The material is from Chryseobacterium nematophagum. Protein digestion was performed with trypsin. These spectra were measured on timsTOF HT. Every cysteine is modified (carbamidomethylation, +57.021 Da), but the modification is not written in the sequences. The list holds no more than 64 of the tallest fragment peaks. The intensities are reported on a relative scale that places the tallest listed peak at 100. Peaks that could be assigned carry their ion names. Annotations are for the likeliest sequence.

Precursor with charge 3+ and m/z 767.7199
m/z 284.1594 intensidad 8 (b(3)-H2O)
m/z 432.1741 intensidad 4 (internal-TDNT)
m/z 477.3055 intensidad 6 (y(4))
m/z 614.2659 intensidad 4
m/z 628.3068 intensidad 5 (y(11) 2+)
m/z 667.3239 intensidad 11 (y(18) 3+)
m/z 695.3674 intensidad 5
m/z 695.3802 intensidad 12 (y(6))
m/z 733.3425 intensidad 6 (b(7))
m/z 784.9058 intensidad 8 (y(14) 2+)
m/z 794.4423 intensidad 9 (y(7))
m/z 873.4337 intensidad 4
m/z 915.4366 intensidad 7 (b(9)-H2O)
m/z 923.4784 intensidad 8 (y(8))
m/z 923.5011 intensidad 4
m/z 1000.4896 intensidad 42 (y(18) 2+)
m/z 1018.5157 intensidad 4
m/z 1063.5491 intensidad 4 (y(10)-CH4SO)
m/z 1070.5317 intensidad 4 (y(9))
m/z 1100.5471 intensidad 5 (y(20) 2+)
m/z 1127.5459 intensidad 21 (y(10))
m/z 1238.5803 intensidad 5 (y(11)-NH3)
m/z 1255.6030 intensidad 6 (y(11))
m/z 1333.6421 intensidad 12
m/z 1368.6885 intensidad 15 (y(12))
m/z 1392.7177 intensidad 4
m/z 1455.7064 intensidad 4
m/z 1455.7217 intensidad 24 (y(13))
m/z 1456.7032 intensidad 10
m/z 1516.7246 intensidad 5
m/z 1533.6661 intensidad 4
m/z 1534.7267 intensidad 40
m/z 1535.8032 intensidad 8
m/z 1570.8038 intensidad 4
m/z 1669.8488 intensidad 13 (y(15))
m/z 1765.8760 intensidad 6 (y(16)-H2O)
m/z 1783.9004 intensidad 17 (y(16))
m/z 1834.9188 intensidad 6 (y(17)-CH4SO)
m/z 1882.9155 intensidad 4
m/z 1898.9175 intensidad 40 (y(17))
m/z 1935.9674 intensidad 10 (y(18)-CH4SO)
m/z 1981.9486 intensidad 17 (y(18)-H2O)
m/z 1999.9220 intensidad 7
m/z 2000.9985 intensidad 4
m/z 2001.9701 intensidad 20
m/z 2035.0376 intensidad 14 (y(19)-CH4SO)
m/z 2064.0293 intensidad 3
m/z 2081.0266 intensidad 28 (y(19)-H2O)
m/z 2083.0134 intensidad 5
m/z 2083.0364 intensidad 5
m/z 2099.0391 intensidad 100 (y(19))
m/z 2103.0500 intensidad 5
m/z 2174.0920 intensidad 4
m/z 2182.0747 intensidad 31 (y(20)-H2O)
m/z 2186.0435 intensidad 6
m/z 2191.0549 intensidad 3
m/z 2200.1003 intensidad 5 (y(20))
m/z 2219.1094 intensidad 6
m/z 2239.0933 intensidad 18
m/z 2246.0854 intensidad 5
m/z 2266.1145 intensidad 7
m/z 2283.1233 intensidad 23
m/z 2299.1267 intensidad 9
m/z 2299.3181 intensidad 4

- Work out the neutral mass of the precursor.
  2300.138 Da, calculated as (m/z − 1.00728) × 3.

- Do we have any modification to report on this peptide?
  Yes, record oxidation on M13.

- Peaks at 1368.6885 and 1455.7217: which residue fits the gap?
  The two peaks differ by 87.0332; this matches serine (S), residue mass 87.0320.

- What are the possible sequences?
  TTVTDNTLSLQGM(ox)EVSMTTKK
Probability correct: 0.99